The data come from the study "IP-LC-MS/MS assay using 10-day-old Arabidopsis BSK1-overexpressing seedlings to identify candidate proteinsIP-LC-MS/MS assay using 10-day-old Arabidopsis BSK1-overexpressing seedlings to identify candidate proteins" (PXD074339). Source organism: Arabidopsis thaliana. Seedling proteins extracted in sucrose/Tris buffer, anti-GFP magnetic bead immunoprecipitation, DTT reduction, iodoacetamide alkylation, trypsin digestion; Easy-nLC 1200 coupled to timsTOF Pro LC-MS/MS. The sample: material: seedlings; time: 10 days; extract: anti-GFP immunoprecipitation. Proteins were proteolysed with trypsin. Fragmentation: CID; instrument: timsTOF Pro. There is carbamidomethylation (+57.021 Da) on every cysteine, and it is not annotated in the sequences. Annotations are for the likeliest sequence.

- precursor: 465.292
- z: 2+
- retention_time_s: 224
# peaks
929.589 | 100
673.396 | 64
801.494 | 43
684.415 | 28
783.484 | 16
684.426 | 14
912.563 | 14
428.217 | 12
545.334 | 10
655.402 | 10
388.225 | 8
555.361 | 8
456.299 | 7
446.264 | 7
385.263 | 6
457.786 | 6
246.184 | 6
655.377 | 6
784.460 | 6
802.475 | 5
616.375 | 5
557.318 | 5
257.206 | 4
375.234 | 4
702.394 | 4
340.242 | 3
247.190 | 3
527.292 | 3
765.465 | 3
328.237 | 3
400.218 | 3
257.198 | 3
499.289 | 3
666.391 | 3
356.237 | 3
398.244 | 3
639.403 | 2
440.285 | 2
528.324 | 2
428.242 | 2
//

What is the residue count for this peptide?
9 residues long.

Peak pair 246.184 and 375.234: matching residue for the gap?
A difference of 129.050 is observed; it matches glutamate (E), residue mass 129.043.

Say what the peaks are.
246.18 = y2, 375.23 = y3, 446.26 = y4, 545.33 = y5, 616.38 = y6, 673.40 = y7, 801.49 = y8, 257.20 = b2, 385.26 = b4, 555.36 = b6, 684.42 = b7, 783.48 = b8, 655.38 = y7-H2O, 784.46 = y8-NH3, 666.39 = b7-H2O, 765.47 = b8-H2O, 456.30 = parent-H2O^2, 929.59 = parent

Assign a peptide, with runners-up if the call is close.
KKGAVAEVK
Confidence: 99%
Other candidates: none